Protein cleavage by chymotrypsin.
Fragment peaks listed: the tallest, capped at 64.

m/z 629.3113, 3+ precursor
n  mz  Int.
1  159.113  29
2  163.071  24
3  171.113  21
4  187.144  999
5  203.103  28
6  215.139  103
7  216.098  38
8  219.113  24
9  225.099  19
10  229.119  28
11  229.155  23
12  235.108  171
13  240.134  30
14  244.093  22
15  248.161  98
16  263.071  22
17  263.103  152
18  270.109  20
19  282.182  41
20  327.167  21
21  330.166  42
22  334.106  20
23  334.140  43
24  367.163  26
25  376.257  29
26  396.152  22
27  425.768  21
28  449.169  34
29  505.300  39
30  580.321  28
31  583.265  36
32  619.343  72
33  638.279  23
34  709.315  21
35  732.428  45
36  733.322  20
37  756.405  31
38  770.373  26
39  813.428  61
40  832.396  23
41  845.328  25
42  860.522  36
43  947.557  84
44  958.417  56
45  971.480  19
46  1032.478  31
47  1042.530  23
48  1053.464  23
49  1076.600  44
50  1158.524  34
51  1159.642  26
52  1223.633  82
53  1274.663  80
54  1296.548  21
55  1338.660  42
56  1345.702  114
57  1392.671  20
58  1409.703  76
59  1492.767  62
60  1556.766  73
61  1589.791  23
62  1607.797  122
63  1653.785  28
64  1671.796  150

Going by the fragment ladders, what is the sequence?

Precursor record: m/z 629.3113 | charge 3+ | neutral mass 1884.912 Da.

y ladder (C-terminus first), start = water + proton (19.018):
y2 248.161: +229.143 = a gap, perhaps K + T
y3 376.257: +128.096 = K
y4 505.300: +129.043 = E
y5 619.343: +114.043 = N
y6 732.428: +113.085 = L/I
y7 860.522: +128.094 = K
y8 947.557: +87.035 = S
y9 1076.600: +129.043 = E
y10 1223.633: +147.033 = M(+15.99)
y11 1338.660: +115.027 = D
y12 1409.703: +71.043 = A
y13 1556.766: +147.063 = F
y14 1671.796: +115.030 = D
Delta (MH+ - last y): 214.12 = a gap, perhaps L/I + T

Series: b; read from: N-terminus; start: a proton (1.007):
b2 215.139: +214.132 = a gap, perhaps L/I + T
b3 330.166: +115.027 = D

These steps get as far as <214.132>DFADM[Oxidation]ESKLNEK<229.143>, leaving the gaps open. L is written for L/I.

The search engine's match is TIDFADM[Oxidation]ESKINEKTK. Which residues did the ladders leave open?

214.132 Da is TI, whose residues add up to 214.132.
229.143 Da is TK, whose residues add up to 229.143.
Total: 1884.914 Da calculated, 1884.912 Da from the precursor.

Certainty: high
Peak annotations: a2 = 187.144 | int(DF-CO) = 235.108 | int(DF) = 263.103 | y14 = 1671.796 | y14-CH4SO = 1607.797 | y12-CH4SO = 1345.702 | b2 = 215.139 | y2 = 248.161 | y8 = 947.557 | y10 = 1223.633 | y11-CH4SO = 1274.663 | y12 = 1409.703 | y13 = 1556.766 | y5 = 619.343 | y13-CH4SO = 1492.767 | y6 = 732.428 | y9 = 1076.600 | int(DFA) = 334.140 | b3 = 330.166 | y11 = 1338.660 | y4 = 505.300 | int(NE-CO) = 216.098 | y7 = 860.522 | int(DFAD) = 449.169 | y3 = 376.257 | y14-H2O = 1653.785 | int(ID) = 229.119 | y13-NH3++ = 770.373 | y10-CH4SO = 1159.642 | int(FA) = 219.113 | int(NE) = 244.093 | int(DM[Oxidation]) = 263.071 | int(ADM[Oxidation]) = 334.106 | y12-NH3 = 1392.671